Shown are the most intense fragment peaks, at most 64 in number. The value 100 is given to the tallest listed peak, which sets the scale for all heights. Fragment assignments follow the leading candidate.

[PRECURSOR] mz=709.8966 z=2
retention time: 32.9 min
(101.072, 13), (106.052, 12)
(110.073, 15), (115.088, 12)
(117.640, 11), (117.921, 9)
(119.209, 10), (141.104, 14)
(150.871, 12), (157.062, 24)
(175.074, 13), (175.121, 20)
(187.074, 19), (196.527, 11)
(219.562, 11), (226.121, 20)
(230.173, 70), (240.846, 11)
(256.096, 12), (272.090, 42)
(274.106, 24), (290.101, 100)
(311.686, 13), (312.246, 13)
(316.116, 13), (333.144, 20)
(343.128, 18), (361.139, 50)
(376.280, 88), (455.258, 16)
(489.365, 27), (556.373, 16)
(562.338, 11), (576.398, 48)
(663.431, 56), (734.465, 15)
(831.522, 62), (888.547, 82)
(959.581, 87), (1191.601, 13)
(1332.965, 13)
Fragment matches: y1 at 376.280, y2 at 489.365, y3 at 576.398, y4 at 663.431, y5 at 734.465, y6 at 831.522, y7 at 888.547, y8 at 959.581, b2 at 175.074, b3 at 290.101, b4 at 361.139, b2-H2O at 157.062, b3-H2O at 272.090, b4-H2O at 343.128, a4 at 333.144, int. DA at 187.074, int. AGP at 226.121, int. SDA-H2O at 256.096, int. SDA at 274.106, cleaved tag at 230.173
Possible identities:
* SSDAVAGPASSLK[TMT6plex], 99%
PTMs: a TMT 6/10/11-plex tag on K13
Calculated monoisotopic mass: 1417.7616 Da
Precursor error: +12.0 ppm
Cleavages seen: 11 of 12
Protein match: Collagen alpha-3(VI) chain (Col6a3, E9PWQ3)
Position in protein: 951-963

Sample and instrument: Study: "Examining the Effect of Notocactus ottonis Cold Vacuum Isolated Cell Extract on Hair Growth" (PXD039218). Experimental condition: organism: Mus musculus; material: skin; treatment: vehicle (propylene glycol, ethanol, water); time: 1 week; fraction: 4. Cleavage enzyme: trypsin. Acquired on Q Exactive with HCD.